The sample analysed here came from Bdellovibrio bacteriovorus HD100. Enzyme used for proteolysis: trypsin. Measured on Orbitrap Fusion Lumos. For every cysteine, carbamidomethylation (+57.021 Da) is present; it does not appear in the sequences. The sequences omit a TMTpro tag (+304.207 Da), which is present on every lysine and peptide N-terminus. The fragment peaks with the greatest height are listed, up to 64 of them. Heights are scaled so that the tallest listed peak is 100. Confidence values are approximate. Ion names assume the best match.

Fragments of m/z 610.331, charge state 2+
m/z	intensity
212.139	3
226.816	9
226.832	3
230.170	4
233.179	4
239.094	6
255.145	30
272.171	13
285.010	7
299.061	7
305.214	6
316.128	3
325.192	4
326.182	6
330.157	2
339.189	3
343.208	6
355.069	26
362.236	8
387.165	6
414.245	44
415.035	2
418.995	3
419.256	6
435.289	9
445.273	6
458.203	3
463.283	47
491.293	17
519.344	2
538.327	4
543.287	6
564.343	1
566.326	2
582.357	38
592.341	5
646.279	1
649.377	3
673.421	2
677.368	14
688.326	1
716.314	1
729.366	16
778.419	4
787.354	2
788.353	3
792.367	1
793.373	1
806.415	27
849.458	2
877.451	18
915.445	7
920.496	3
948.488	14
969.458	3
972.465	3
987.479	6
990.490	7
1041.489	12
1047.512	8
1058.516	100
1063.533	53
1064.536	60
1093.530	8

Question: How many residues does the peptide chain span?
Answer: 7 residues.

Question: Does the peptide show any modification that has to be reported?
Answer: Nope.

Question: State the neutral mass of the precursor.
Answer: The value is 1218.647 Da, the product of (m/z − 1.00728) and 2.

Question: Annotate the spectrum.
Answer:
- y2 +PR, 272.171
- y3 +A, 343.208
- y4 +A, 414.245
- y5 +E, 543.287
- y6 +W, 729.366
- b1 +W, 491.293
- b2 +W, 677.368
- b3 +E, 806.415
- b4 +A, 877.451
- b5 +A, 948.488
- y2-NH3, 255.145
- y3-NH3, 326.182
- a2, 649.377
- a3, 778.419
- a4, 849.458
- a5, 920.496
- int. WEA, 387.165
- int. WEAA, 458.203
- tag ion, 305.214

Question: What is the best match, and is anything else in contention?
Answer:
1. WWEAAPR (prob. 99%)

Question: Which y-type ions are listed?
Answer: y2, y3, y4, y5 and y6.

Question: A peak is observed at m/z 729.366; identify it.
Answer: At m/z 729.366: y6, corresponding to the last 6 residues (WEAAPR), charge 1+.

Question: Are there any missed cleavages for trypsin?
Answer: None were missed.

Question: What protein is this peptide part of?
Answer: ABC-type transporter involved in lipoprotein release (lolE, Q6MIL7), residues 132 to 138.